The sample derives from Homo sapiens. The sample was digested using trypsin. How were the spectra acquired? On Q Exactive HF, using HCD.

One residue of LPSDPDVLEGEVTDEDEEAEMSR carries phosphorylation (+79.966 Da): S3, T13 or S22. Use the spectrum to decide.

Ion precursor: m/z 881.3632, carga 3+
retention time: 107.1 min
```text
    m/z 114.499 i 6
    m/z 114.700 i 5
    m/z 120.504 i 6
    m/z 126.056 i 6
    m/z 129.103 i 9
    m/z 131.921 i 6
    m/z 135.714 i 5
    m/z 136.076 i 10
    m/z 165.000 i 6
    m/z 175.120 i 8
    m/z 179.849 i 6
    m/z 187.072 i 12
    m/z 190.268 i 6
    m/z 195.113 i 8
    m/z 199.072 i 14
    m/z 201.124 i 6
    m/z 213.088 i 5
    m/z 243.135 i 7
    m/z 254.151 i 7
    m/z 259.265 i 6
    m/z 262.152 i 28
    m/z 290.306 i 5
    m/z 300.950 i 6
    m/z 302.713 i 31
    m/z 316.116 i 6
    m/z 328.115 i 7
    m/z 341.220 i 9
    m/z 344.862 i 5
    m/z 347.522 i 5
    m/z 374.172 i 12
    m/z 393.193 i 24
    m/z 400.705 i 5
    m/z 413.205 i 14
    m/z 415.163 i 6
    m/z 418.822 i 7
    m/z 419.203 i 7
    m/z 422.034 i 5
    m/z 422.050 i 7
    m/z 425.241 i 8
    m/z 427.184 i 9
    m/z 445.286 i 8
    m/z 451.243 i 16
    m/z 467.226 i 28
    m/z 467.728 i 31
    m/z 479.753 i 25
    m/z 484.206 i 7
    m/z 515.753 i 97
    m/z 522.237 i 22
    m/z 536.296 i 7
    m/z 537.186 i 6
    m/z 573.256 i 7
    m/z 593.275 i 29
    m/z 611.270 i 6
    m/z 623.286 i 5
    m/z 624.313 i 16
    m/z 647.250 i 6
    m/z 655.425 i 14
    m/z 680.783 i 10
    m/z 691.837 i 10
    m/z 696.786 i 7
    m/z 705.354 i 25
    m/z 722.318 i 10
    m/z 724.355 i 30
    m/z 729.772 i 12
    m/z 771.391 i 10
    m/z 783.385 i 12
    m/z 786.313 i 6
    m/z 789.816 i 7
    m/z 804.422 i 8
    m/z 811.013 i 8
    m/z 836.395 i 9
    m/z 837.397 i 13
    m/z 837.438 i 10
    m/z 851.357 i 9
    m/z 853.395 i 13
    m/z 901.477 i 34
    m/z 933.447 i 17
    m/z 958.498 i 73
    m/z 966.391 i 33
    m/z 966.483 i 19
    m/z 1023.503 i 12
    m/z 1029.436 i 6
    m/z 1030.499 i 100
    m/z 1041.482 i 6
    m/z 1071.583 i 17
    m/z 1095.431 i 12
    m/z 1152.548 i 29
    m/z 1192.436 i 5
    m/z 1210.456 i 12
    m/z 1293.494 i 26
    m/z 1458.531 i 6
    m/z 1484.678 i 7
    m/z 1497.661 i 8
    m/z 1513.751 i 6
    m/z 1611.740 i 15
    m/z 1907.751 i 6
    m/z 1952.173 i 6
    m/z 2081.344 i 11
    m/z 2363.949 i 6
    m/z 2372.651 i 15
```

T13 is the site: LPSDPDVLEGEVT[Phospho]DEDEEAEMSR. ion(s): y2 at 262.152, y5 at 593.275 and y8 at 966.391 | fits: T13 | does not fit: S22. Judged by b7 at 724.355, b9 at 966.483 and b11 at 1152.548, the fit is to T13 and not to S3.

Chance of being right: 98%
Fragment matches:
966.391	y8
724.355	b7
593.275	y5
1152.548	b11
262.152	y2
1293.494	y11-98
393.193	y3
522.237	y4
966.483	b9
413.205	b4
1095.431	y9
1210.456	y10
1023.503	b10
722.318	y6
837.438	b8
427.184	internal DPDV
851.357	y7
425.241	internal PDVL
175.120	y1
789.816	y14-98^2+
696.786	y12-98^2+
328.115	internal DPD
611.270	internal PSDPDV
647.250	y11-98^2+
316.116	internal EGE